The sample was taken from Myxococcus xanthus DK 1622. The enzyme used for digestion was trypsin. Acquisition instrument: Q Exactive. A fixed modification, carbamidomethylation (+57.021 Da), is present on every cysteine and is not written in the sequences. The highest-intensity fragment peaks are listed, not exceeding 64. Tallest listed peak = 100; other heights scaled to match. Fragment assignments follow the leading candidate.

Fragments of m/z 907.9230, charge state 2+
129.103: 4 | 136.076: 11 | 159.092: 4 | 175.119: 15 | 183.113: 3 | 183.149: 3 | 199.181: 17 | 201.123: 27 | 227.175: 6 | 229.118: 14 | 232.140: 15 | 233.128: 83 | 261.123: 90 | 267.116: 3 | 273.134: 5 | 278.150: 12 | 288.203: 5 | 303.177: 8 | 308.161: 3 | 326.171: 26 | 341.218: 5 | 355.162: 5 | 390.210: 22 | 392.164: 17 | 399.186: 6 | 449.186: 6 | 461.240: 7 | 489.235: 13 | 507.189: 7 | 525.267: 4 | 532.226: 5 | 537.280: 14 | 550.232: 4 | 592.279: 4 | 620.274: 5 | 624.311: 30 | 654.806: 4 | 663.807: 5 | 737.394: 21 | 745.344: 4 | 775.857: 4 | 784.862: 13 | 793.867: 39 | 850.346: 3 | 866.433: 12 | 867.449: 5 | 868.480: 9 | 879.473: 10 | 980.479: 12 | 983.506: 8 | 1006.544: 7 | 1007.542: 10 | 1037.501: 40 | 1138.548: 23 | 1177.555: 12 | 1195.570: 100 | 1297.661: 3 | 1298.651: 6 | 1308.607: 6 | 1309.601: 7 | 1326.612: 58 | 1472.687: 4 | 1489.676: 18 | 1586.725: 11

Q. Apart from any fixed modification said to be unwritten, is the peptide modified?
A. No modification to report.

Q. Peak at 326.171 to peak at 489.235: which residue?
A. Here the gap is 163.064, a match for tyrosine (Y) with its residue mass of 163.063.

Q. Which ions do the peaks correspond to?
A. 136.076 [imm. Y], 175.119 [y1], 201.123 [a2], 229.118 [b2], 232.140 [y2], 233.128 [int PY-CO], 261.123 [int PY], 303.177 [y3], 308.161 [b3-H2O], 326.171 [b3], 390.210 [y4], 392.164 [int PYM], 449.186 [int PYMG], 461.240 [a4], 489.235 [b4], 537.280 [y5], 550.232 [int PYMGT], 592.279 [a5], 620.274 [b5], 624.311 [y6], 654.806 [y13-H2O^2], 663.807 [y13^2], 737.394 [y7], 745.344 [y14^2], 784.862 [y15-H2O^2], 793.867 [y15^2], 866.433 [y8], 980.479 [y9], 1037.501 [y10], 1138.548 [y11], 1177.555 [y12-H2O], 1195.570 [y12], 1308.607 [y13-H2O], 1309.601 [y13-H2O isotope], 1326.612 [y13], 1489.676 [y14], 1586.725 [y15]

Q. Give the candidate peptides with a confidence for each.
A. DLPYMGTGNELSFSAGR - very high